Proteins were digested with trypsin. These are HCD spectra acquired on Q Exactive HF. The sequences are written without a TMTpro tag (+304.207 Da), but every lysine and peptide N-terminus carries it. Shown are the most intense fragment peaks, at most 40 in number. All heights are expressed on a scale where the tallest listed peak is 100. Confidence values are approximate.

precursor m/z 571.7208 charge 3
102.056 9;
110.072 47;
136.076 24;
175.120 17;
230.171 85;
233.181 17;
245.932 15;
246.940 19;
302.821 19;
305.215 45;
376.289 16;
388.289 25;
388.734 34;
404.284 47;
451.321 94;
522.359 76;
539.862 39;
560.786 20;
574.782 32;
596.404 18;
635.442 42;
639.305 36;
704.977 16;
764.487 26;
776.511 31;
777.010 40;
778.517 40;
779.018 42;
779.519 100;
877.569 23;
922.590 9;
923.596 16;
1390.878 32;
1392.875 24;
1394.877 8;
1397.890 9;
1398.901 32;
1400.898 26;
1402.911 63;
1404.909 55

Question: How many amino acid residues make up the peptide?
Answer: It has 7 residues.

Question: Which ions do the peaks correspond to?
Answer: 451.321 -> y1 | 522.359 -> y2 | 635.442 -> y3 | 764.487 -> y4 | 877.569 -> y5 | 404.284 -> b1 | 539.862 -> b4++ | 596.404 -> b5++ | 376.289 -> a1 | 102.056 -> immonium E | 305.215 -> intact tag

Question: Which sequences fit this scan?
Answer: VKLELAK
Confidence: 99%

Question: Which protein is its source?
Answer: Mitochondrial proton/calcium exchanger protein (Letm1, Q9Z2I0), residues 255 to 261.

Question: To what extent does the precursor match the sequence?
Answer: The theoretical m/z is 571.7200, which gives an error of +1.4 ppm.

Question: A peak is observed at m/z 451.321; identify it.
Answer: The m/z 451.321 peak is y1, meaning the last residue (K), charge 1+.

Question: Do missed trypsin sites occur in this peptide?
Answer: The missed-cleavage count is 1, with no cut after K2.